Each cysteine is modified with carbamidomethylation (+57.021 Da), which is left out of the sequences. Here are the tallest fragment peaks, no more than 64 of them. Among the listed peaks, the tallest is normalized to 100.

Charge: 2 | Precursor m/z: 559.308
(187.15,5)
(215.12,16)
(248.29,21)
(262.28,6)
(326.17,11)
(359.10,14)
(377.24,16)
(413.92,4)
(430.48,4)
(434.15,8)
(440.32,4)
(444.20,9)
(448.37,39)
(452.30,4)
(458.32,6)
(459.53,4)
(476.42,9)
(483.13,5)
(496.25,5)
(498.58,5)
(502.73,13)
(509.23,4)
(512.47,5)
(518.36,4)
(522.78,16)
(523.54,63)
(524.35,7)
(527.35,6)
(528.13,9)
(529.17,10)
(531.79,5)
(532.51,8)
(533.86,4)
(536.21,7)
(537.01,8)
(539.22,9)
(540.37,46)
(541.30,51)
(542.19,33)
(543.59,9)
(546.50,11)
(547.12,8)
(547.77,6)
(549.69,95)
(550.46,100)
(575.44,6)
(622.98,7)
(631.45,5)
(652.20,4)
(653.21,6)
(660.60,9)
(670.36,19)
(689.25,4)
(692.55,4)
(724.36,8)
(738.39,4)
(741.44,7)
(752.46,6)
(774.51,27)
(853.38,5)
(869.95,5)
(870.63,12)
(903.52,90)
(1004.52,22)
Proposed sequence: ITQ(+0.98)NVIAETK, probability 98%
Mods: deamidation on Q3
Explained intensity: 51%
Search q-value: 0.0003
Order not fixed by the main ion series: V5-I6, T9-K10
Fragment assignments:
550.46,precursor-H2O^2
903.52,y8
540.37,b5-NH3
448.37,y4
774.51,y7
1004.52,y9
248.29,y2
670.36,b6
377.24,y3
215.12,b2
359.10,y3-H2O
502.73,y9^2
870.63,b8
326.17,b3-H2O
539.22,b5-H2O
660.60,y6
724.36,b7-NH3
741.44,b7
458.32,b4
853.38,b8-NH3
187.15,a2
440.32,b4-H2O
452.30,y8^2

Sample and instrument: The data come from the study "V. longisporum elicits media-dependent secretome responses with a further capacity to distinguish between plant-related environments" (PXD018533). Sample source (organism): Verticillium longisporum. The study compares the secreted proteins (exoproteome) of the vascular plant pathogen Verticillium longisporum grown in different media, including non-plant media, pectin-rich simulated xylem medium and xylem sap extracted from Brassica napus. Pre-grown mycelium was shifted into each medium for four days, and supernatant proteins were analysed by gel-based label-free LC-MS/MS. Sample conditions: strain: Vl43; material: culture supernatant (exoproteome); medium: simulated xylem medium; time: 4 days in test medium after 4 days pre-culture. Enzyme used for proteolysis: trypsin. Which instrument and fragmentation? LTQ Orbitrap Velos and CID. Fragment m/z values are accurate only to about 0.5.